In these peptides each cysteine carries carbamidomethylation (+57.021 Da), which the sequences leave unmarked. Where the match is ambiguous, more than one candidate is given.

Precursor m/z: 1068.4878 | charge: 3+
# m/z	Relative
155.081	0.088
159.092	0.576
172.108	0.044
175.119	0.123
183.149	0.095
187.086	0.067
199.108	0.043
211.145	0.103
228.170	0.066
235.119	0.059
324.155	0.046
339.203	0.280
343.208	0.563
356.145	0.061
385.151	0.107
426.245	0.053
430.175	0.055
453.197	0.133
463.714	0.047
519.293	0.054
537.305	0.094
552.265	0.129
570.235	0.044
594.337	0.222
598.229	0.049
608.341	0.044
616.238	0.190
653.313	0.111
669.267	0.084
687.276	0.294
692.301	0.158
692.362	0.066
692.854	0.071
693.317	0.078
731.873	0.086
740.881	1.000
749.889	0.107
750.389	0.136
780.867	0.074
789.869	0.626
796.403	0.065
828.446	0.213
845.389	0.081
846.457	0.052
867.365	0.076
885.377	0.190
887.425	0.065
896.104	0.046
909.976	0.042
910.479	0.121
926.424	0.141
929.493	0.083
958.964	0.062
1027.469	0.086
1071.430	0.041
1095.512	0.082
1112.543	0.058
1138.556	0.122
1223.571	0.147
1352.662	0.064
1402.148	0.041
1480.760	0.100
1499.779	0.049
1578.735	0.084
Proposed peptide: ESWPGMGSGEAPTPLQPPEEVTPHPAT(+79.97)PAR
Estimated probability: 90%
Modifications: phosphorylation on T27
Cleavages seen: 6 of 29
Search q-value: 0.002
Protein match: Kinesin-like protein KIF1C (KIF1C, O43896)
Measured neutral mass: 3202.442 Da
Residues whose order the peaks leave open: E1-T13, P14-Q16, P17-V21, P23-T27, P28-A29
Ion assignments: y1 (175.119); y3 (343.208); y3 2+ (172.108); y8 (926.424); y8 2+ (463.714); y9 (1027.469); y14 (1578.735); y14 2+ (789.869); y17 2+ (958.964); y4-H3PO4 (426.245); y6-H3PO4 (594.337); y8-H3PO4 (828.446); y9-H3PO4 (929.493); y14-H3PO4 (1480.760); y14-H3PO4 2+ (740.881); y14-H2O 2+ (780.867); y15-NH3 2+ (845.389); y17-H3PO4 2+ (909.976); b3-H2O (385.151); int PG (155.081); int PL-CO (183.149); int PT (199.108); int PL (211.145); int PH (235.119); int PPE (324.155); int PLQ (339.203); int PEE (356.145); int PGMGS (430.175); int PPEE (453.197); int PTPLQ (537.305); int PPEEV (552.265); int PPEEVT (653.313); W immonium (159.092)

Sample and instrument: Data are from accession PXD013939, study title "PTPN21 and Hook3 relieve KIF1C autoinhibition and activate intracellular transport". Sampled organism(s): Homo sapiens. Recorded for this sample: material: purified recombinant KIF1C-GFP; treatment: none (KIF1C alone); salt: 150 mM NaCl. Protease used: trypsin. The spectra were recorded on Orbitrap Fusion.